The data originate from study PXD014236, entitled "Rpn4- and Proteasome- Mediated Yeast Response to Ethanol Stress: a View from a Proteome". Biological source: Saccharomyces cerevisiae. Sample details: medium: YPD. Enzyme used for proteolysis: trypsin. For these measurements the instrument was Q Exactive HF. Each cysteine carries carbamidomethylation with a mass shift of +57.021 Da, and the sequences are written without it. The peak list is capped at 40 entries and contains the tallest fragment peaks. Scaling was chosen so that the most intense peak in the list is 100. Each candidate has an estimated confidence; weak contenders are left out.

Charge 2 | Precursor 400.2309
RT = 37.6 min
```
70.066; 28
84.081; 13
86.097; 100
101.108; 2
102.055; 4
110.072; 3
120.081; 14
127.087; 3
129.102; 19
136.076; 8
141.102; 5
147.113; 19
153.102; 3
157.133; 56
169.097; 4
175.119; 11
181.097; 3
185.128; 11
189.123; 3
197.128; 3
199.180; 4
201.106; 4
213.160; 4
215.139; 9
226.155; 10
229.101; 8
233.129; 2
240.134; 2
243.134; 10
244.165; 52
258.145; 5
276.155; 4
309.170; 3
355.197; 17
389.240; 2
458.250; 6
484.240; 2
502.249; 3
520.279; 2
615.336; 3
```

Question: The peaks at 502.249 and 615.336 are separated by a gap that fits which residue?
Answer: The observed gap, 113.087, agrees with the residue mass of leucine or isoleucine (L/I), 113.084.

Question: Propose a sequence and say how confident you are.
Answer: ALLEEPK
Est. probability: 95%

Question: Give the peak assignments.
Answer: 70.066 (immonium P); 84.081 (immonium K-NH3); 86.097 (immonium L/I); 101.108 (immonium K); 102.055 (immonium E); 129.102 (y(1)-H2O); 147.113 (y(1)); 157.133 (a(2)); 185.128 (b(2)); 215.139 (internal LE-CO); 226.155 (y(2)-H2O); 243.134 (internal LE); 244.165 (y(2)); 355.197 (y(3)-H2O); 484.240 (y(4)-H2O); 502.249 (y(4)); 615.336 (y(5))

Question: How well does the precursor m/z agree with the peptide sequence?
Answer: Theoretical m/z = 400.2316, thus error = -1.8 ppm.